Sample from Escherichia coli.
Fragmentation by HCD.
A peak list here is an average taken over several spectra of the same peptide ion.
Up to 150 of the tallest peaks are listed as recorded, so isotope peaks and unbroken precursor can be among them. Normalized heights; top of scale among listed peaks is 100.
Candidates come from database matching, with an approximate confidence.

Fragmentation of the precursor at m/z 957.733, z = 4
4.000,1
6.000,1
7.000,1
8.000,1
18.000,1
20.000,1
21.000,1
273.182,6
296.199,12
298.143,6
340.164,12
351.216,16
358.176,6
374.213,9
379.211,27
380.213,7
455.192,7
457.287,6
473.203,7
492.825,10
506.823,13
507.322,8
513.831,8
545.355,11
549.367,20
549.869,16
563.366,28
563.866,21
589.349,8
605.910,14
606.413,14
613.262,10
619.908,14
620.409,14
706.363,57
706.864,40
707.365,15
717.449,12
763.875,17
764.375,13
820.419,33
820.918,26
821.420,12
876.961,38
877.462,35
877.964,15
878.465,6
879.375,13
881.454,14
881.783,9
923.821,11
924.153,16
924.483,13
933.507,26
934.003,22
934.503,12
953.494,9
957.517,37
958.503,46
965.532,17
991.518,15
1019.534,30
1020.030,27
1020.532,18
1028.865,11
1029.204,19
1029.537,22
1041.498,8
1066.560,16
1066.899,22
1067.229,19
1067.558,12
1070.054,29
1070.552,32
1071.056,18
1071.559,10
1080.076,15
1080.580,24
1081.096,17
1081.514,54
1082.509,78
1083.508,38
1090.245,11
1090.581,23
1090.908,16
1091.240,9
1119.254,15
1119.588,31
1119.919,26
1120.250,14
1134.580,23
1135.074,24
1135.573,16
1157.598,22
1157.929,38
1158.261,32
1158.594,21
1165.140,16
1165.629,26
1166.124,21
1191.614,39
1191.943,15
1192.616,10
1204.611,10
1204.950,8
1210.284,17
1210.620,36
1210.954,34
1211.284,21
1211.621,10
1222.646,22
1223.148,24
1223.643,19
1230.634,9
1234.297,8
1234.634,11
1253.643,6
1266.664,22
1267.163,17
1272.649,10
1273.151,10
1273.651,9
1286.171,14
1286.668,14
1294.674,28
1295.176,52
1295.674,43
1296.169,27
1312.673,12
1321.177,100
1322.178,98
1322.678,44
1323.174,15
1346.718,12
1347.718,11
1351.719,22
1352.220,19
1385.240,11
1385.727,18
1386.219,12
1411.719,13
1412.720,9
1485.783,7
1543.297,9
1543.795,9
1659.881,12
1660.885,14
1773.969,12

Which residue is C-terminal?
Arginine (R).

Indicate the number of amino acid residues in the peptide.
36 amino acid residues.

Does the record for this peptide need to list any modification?
No modification to report.

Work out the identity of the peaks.
273.182  y4^2+
340.164  b5-H2O
358.176  b5
374.213  internal-PYL
455.192  b6-H2O
473.203  b6
545.355  y4
613.262  b8-H2O
706.363  y12^2+
706.864  y12^2+ M+1
707.365  y12^2+ M+2
763.875  y13^2+
764.375  y13^2+ M+1
820.419  y14^2+
820.918  y14^2+ M+1
821.420  y14^2+ M+2
876.961  y15^2+
877.462  y15^2+ M+1
877.964  y15^2+ M+2
878.465  y15^2+ M+3
923.821  y24^3+
924.153  y24^3+ M+1
924.483  y24^3+ M+2
933.507  y16^2+
934.003  y16^2+ M+1
934.503  y16^2+ M+2
953.494  precursor-NH3^4+
1019.534  y18^2+
1020.030  y18^2+ M+1
1020.532  y18^2+ M+2
1028.865  y27^3+
1029.204  y27^3+ M+1
1029.537  y27^3+ M+2
1041.498  b12-H2O
1066.560  y28^3+
1066.899  y28^3+ M+1
1067.229  y28^3+ M+2
1067.558  y28^3+ M+3
1070.054  y19^2+
1070.552  y19^2+ M+1
1071.056  y19^2+ M+2
1071.559  y19^2+ M+3
1090.245  y29^3+
1090.581  y29^3+ M+1
1090.908  y29^3+ M+2
1091.240  y29^3+ M+3
1119.254  y30^3+
1119.588  y30^3+ M+1
1119.919  y30^3+ M+2
1120.250  y30^3+ M+3
1134.580  y20^2+
1135.074  y20^2+ M+1
1135.573  y20^2+ M+2
1157.598  y31^3+
1157.929  y31^3+ M+1
1158.261  y31^3+ M+2
1158.594  y31^3+ M+3
1165.629  y9-H2O
1210.284  y33^3+
1210.620  y33^3+ M+1
1210.954  y33^3+ M+2
1211.284  y33^3+ M+3
1272.649  y22^2+
1273.151  y22^2+ M+1
1273.651  y22^2+ M+2
1312.673  y23-NH3^2+
1321.177  y23^2+
1385.240  y24^2+
1385.727  y24^2+ M+1
1386.219  y24^2+ M+2
1411.719  y12
1412.720  y12 M+1

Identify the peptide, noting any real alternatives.
AGAGTDSAIDSLKPYLETGDIIIDGGNTFFQDTIRR
Certainty: 0.99

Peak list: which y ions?
y4, y12, y13, y14, y15, y16, y18, y19, y20, y22, y23, y24, y27, y28, y29, y30, y31 and y33.

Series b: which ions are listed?
b5 and b6.